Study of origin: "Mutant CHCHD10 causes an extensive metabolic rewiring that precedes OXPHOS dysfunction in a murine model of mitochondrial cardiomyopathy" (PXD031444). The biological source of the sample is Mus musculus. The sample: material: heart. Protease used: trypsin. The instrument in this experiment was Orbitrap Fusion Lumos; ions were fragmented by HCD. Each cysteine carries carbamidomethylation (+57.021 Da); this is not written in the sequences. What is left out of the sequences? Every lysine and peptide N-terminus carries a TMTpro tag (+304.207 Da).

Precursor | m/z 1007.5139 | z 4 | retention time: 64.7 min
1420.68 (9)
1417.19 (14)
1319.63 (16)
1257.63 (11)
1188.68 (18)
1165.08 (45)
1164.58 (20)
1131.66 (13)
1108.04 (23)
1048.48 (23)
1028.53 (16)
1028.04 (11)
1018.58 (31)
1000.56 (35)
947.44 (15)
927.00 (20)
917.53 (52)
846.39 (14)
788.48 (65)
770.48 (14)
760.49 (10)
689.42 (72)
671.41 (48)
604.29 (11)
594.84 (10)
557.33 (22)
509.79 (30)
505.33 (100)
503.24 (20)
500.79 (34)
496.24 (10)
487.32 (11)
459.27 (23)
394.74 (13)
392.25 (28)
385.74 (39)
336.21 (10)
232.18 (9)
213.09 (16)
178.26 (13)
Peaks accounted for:
| m/z | ion |
|---|---|
| 392.25 | b1 +S |
| 505.33 | b2 +L |
| 689.42 | b4 +PS |
| 788.48 | b5 +V |
| 917.53 | b6 +E |
| 1018.58 | b7 +T |
| 1131.66 | b8 +L |
| 1188.68 | b9 +G |
| 503.24 | y4-H2O |
| 604.29 | y5-CH4SO |
| 846.39 | y7-CH4SO |
| 947.44 | y8-CH4SO |
| 1048.48 | y9-CH4SO |
| 1319.63 | y12-CH4SO |
| 1420.68 | y13-CH4SO |
| 487.32 | b2-H2O |
| 671.41 | b4-H2O |
| 770.48 | b5-H2O |
| 1000.56 | b7-H2O |
| 760.49 | a5 |
Matches:
1. SLPSVETLGCTSVICSDKTGTLTTNQM(+15.99)SVCR - fairly confident, 90%
Mods: oxidation on M27
Elemental formula: C153[13C]14H286N42[15N]4O59S4
Monoisotopic mass: 4026.0027 Da
Error: +5.9 ppm
Matched intensity: 61%
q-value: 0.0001